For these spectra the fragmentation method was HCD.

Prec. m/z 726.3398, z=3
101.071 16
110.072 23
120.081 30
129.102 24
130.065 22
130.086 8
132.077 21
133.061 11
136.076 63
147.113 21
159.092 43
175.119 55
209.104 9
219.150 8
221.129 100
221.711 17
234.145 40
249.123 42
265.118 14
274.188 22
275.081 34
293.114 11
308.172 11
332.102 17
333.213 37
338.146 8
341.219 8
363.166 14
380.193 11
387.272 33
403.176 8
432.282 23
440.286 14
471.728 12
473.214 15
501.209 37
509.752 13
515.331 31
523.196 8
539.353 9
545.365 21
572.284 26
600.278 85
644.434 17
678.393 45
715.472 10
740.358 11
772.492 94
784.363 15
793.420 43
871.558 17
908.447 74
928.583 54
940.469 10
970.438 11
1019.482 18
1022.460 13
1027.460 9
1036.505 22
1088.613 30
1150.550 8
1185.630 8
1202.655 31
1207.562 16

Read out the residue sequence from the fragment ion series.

Precursor neutral mass is 2175.998 Da (m/z 726.3398, charge state 3+).

y ions: C-terminus first, starting mass water plus a proton (19.018):
y1 175.119: +156.101 = R
y2 274.188: +99.069 = V
y3 387.272: +113.084 = L/I
y4 515.331: +128.059 = Q
y5 678.393: +163.062 = Y
y6 793.420: +115.027 = D
y7 908.447: +115.027 = D
y8 1036.505: +128.058 = Q
y9 1150.550: +114.045 = N
y10 1207.562: +57.012 = G
Going from the last y ion to the whole peptide (MH+): 969.44 = an unread stretch

b series, read from the N-terminus, starting from a proton (1.007):
b2 293.114: +292.107 = possibly E + Y (order not shown)
b4 501.209: +208.095 = possibly A + H (order not shown)
b5 600.278: +99.069 = V
b7 784.363: +184.085 = possibly P + S (order not shown)
b8 970.438: +186.075 = W
b9 1027.460: +57.022 = G

From these steps alone: {292.107}{208.095}V{184.085}WGNQDDYQLVR. Leu and Ile weigh the same, so both are written L.

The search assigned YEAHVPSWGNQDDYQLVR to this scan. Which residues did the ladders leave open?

292.107 Da is YE, whose residues add up to 292.106.
208.095 Da is AH, whose residues add up to 208.096.
184.085 Da is PS, whose residues add up to 184.085.
Peptide mass: 2175.997 Da (calculated).

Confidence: 99%
Identified fragments: 101.071 [imm Q], 110.072 [imm H], 136.076 [imm Y], 159.092 [imm W], 175.119 [y1], 209.104 [int(AH)], 265.118 [a2], 274.188 [y2], 293.114 [b2], 308.172 [int(AHV)], 338.146 [int(EAH)], 341.219 [int(QLV)], 387.272 [y3], 473.214 [a4], 501.209 [b4], 509.752 [y8-H2O^2], 515.331 [y4], 572.284 [a5], 600.278 [b5], 678.393 [y5], 784.363 [b7], 793.420 [y6], 908.447 [y7], 970.438 [b8], 1019.482 [y8-NH3], 1027.460 [b9], 1036.505 [y8], 1150.550 [y9], 1207.562 [y10]
Probably co-isolated: TFNC(cam)GVGAVLVVSK/2 at m/z 725.89, with 147.113 [y1], 234.145 [y2], 249.123 [b2], 333.213 [y3], 363.166 [b3], 432.282 [y4], 523.196 [b4], 545.365 [y5], 644.434 [y6], 715.472 [y7], 772.492 [y8], 871.558 [y9], 928.583 [y10], 1088.613 [y11], 1202.655 [y12]